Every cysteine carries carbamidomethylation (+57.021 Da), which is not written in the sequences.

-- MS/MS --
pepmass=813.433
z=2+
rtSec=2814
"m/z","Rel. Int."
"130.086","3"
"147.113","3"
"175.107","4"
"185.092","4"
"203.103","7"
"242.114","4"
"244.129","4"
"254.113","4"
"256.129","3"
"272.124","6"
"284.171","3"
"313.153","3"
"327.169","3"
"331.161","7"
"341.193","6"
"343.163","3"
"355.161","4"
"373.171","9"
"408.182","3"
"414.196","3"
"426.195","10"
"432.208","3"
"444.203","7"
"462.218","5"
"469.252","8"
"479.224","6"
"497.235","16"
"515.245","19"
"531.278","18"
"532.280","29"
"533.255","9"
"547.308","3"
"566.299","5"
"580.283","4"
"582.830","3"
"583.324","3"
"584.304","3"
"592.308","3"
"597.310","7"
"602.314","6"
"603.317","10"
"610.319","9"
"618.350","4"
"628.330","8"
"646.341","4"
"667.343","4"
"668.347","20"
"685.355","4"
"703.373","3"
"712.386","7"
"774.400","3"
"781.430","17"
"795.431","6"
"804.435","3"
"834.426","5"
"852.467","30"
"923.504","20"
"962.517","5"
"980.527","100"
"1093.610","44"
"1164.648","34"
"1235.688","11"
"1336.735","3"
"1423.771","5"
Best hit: TTSTAALGAALAQQGHK [0.99]
Modifications: none | Elemental formula: C68H116N22O24 | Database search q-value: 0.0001
Annotated peaks: 147.113 [y1 +K] | 284.171 [y2 +H] | 341.193 [y3 +G] | 469.252 [y4 +Q] | 597.310 [y5 +Q] | 668.347 [y6 +A] | 781.430 [y7 +L] | 852.467 [y8 +A] | 923.504 [y9 +A] | 980.527 [y10 +G] | 1093.610 [y11 +L] | 547.308 [y11 2+] | 1164.648 [y12 +A] | 582.830 [y12 2+] | 1235.688 [y13 +A] | 618.350 [y13 2+] | 1336.735 [y14 +T] | 1423.771 [y15 +S] | 712.386 [y15 2+] | 203.103 [b2 +TT] | 462.218 [b5 +STA] | 533.255 [b6 +A] | 646.341 [b7 +L] | 774.400 [b9 +GA] | 130.086 [y1-NH3] | 580.283 [y5-NH3] | 185.092 [b2-H2O] | 272.124 [b3-H2O] | 373.171 [b4-H2O] | 515.245 [b6-H2O] | 628.330 [b7-H2O] | 685.355 [b8-H2O] | 175.107 [a2] | 804.435 [p-H2O 2+] | 244.129 [internal-TAA] | 331.161 [internal-STAA]

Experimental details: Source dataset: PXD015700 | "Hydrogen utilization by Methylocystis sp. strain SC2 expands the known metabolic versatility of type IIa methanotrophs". The sample derives from Methylocystis hydrogenophila. Experimental condition: strain: SC2; material: cells. Protein digestion was performed with trypsin. What were the spectra measured on? Q Exactive.